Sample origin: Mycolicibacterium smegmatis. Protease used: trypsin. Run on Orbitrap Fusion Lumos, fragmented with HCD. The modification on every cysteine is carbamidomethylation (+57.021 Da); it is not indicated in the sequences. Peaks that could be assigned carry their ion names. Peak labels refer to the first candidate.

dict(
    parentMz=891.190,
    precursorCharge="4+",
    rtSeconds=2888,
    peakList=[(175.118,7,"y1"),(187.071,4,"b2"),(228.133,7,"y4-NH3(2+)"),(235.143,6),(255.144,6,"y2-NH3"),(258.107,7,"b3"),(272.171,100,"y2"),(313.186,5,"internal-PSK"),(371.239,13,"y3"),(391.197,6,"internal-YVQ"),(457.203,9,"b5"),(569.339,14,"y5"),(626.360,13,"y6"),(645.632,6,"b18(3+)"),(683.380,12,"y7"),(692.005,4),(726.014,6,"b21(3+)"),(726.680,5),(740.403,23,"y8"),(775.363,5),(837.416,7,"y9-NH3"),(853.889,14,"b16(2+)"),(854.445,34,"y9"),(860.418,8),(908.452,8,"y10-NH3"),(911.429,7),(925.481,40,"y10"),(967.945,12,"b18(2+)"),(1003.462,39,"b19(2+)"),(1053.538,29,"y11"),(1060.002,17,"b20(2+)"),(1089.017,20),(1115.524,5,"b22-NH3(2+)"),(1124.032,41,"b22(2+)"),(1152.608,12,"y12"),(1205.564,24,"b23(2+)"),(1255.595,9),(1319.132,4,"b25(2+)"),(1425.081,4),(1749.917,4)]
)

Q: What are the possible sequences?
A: GEAQAPSKPPHFDESQIDALGAYVQANGGGPTVPR
ID confidence: 99%

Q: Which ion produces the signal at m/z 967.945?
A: Ion: b18(2+). m/z: 967.945. Corresponds to the first 18 residues (GEAQAPSKPPHFDESQID), charge 2+.